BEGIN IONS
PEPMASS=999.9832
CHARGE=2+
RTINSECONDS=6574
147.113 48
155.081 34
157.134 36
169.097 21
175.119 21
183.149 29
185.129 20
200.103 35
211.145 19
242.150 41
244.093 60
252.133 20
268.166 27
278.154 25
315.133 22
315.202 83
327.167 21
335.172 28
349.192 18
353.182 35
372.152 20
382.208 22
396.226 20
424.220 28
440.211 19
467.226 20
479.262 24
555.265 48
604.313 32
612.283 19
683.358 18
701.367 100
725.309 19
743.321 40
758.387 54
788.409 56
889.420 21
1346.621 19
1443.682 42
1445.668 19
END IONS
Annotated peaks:
  147.113 y1
  157.134 a2
  185.129 b2
  242.150 b3
  244.093 internal GAD
  252.133 internal PPG
  278.154 y2
  315.133 internal ADGA
  327.167 internal PGTA
  349.192 y3
  353.182 internal PPGT
  424.220 internal PPGTA
  467.226 b6-H2O
  604.313 y6
  683.358 y7-H2O
  701.367 y7
  758.387 y8
  889.420 y9
  1346.621 y14
  1443.682 y15
Putative IDs:
- ALGADGAPPGTAMMGPPGTAMK, 99%
Modifications: none
Molecular formula: C84H139N23O27S3
Calculated mass: 1997.9373 Da
Mass error: +7.3 ppm
Explained intensity: 53%

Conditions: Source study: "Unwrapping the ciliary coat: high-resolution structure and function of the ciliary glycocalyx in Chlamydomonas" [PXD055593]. The sample originates from Chlamydomonas reinhardtii. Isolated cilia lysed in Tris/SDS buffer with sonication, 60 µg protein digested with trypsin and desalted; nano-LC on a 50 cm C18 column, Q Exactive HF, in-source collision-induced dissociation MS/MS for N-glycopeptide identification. The peptides come from proteins digested with trypsin. Data were collected with HCD fragmentation on Q Exactive HF.